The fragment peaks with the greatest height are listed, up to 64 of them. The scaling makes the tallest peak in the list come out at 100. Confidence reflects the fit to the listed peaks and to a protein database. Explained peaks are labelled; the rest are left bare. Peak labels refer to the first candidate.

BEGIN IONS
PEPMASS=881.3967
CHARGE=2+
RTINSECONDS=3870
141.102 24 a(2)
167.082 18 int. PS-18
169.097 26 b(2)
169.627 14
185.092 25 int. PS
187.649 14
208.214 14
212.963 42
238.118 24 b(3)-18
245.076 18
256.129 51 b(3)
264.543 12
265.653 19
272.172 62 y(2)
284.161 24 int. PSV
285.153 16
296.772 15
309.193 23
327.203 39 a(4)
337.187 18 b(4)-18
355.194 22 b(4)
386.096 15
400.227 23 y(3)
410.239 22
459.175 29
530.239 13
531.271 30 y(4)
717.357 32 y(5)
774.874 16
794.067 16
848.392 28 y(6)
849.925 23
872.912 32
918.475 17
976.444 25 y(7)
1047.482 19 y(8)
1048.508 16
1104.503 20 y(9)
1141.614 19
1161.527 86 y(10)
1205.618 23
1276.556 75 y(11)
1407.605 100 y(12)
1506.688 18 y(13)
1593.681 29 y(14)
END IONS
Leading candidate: APSVMN[+0.9840]GGAQMWMQPR (firm)
Mods: deamidation on N6; Elemental formula: C74H116N22O22S3; Error: -0.5 ppm; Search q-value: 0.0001; Protein match: Na(+)/H(+) exchange regulatory cofactor NHE-RF3 (PDZK1, Q3T0X8); Organism: Bos taurus; Precursor neutral mass: 1760.779 Da; Stretches of unproven order: A1-P2, P15-R16

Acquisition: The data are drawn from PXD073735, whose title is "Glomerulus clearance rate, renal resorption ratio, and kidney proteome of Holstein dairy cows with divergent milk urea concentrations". The analysed material came from Bos taurus. Conditions of this sample: strain: German Holstein; material: kidney cortex and medulla; medium: total mixed ration, 15% crude protein. Proteins were proteolysed with trypsin. Tandem mass spectra were obtained on Q Exactive HF.